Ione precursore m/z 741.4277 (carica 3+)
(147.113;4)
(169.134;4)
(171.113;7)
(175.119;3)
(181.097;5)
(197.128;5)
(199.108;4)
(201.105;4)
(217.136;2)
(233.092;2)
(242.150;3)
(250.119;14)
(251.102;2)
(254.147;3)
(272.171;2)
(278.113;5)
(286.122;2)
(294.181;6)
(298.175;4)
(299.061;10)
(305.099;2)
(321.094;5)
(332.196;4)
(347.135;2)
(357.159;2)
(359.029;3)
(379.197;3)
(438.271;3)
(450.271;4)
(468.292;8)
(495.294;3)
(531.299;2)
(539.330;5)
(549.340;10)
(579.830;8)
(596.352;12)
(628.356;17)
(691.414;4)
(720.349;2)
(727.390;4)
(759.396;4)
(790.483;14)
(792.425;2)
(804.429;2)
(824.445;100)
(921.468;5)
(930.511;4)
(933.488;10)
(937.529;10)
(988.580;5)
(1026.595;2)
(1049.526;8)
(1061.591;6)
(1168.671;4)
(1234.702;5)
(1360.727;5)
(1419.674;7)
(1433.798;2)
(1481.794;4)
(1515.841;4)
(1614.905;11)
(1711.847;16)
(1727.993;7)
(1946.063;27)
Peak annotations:
y1 +R: 175.119
y2 +P: 272.171
y4 +PV: 468.292
y5 +A: 539.330
y6 +G: 596.352
y7 +M: 727.390
y8 +P: 824.445
y9 +L: 937.529
y12 +PTV: 1234.702
y17: 1727.993
y21^2: 1026.595
b2 +VA: 171.113
b3 +A: 242.150
b5 +PV: 438.271
b6 +G: 495.294
b8 +PV: 691.414
b9 +V: 790.483
b11 +PT: 988.580
b13-H2O: 1168.671
int. PV-CO: 169.134
int. PT-H2O: 181.097
int. PV: 197.128
int. PT: 199.108
int. PMG: 286.122
int. PVP: 294.181
int. VPT: 298.175
int. PMGA: 357.159
int. PVGPV: 450.271
int. PVGPVV: 549.340
Suggested sequence: VAAPVGPVVPTPTVLPMGAPVPR, probability 99%
Modified residues: none | Molecular formula: C103H172N26O26S | Monoisotopic mass: 2221.2657 Da | Cleavages seen: 15 of 22 | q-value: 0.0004 | Source protein: Splicing factor 3B subunit 2 (Sf3b2, Q3UJB0) | Location: 206-228 | Measured neutral mass: 2221.261 Da

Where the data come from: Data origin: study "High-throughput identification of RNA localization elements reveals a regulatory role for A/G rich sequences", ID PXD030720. The sample was obtained from Mus musculus. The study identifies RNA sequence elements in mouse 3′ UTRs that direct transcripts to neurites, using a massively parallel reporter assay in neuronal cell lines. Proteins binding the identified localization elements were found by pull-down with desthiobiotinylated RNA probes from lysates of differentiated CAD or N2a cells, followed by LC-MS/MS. Sample details: material: RNA pull-down eluate from differentiated neuronal cell lysate; extract: desthiobiotinylated RNA affinity purification. Proteins were cut into peptides with trypsin. Source instrument: Q Exactive HF. Processing: isotope clusters collapsed and converted to charge 1; other peaks left as measured.